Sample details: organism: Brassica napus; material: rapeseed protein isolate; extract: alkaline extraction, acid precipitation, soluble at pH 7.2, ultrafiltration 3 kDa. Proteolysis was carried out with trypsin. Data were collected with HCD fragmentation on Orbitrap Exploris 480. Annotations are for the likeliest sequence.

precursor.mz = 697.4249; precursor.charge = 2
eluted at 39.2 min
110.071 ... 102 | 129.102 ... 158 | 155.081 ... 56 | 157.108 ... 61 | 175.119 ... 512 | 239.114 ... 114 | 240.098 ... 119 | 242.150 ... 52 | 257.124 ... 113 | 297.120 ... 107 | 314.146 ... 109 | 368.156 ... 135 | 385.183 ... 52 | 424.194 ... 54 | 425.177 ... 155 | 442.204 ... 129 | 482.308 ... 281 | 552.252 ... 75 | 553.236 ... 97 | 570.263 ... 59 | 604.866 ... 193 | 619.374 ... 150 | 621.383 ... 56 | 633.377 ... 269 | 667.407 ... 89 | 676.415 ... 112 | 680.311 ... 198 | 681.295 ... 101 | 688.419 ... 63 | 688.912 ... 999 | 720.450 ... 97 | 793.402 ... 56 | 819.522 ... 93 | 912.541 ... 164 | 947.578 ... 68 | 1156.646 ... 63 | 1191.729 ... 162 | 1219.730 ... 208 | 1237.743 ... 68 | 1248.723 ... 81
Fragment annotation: 175.119 = y1 | 482.308 = y4 | 604.866 = y10++ | 633.377 = y11++ | 912.541 = b8 | 1219.730 = b11 | 157.108 = y1-H2O | 621.383 = y5-NH3 | 720.450 = y6-NH3 | 819.522 = y7-NH3 | 947.578 = y8-NH3 | 1248.723 = y11-NH3 | 1191.729 = a11 | 688.419 = p-H2O++ | 688.912 = p-NH3++ | 155.081 = GP internal
Rank 1: KGPFQVVRPPLR 90%
Calculated mass: 1392.8354 Da
Cleavages seen: 4 of 11
Observed mass: 1392.835 Da
Order not fixed by the main ion series: P3-R8, P9-L11